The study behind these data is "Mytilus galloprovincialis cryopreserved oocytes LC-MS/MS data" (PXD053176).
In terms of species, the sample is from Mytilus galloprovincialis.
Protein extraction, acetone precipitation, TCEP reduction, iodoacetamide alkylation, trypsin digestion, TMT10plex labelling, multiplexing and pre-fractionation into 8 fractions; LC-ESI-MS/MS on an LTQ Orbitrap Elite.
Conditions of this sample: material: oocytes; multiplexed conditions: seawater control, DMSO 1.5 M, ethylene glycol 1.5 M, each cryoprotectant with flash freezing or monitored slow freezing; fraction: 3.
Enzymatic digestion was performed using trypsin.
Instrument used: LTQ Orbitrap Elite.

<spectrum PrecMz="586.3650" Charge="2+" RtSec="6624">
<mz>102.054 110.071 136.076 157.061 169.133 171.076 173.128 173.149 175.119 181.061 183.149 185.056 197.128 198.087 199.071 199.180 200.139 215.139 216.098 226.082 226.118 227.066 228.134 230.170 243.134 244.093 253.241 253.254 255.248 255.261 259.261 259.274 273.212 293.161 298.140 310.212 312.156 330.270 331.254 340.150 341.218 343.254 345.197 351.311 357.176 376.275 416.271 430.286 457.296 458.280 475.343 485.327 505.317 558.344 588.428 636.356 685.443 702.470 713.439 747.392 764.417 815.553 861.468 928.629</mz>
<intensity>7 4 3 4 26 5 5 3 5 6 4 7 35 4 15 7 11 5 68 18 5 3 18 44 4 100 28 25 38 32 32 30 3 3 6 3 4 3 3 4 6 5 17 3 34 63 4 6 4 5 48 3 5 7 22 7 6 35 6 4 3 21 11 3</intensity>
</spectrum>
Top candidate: NEIINLVK[TMT6plex]
Certainty: toss-up, 50%
Other contenders: NEILNIVK[TMT6plex], toss-up, 50%
These differ only by I and L, which have the same mass.
Annotated peaks (best match): 244.09 b2, 216.10 a2, 376.28 y1, 475.34 y2, 230.17 cleaved tag, 702.47 y4, 357.18 b3, 588.43 y3, 815.55 y5, 226.08 b2-H2O, 228.13 int IN, 200.14 int IN-CO, 102.05 E immonium, 685.44 y4-NH3, 341.22 int IIN, 215.14 int EI-CO, 340.15 b3-NH3, 243.13 int EI, 227.07 b2-NH3, 928.63 y6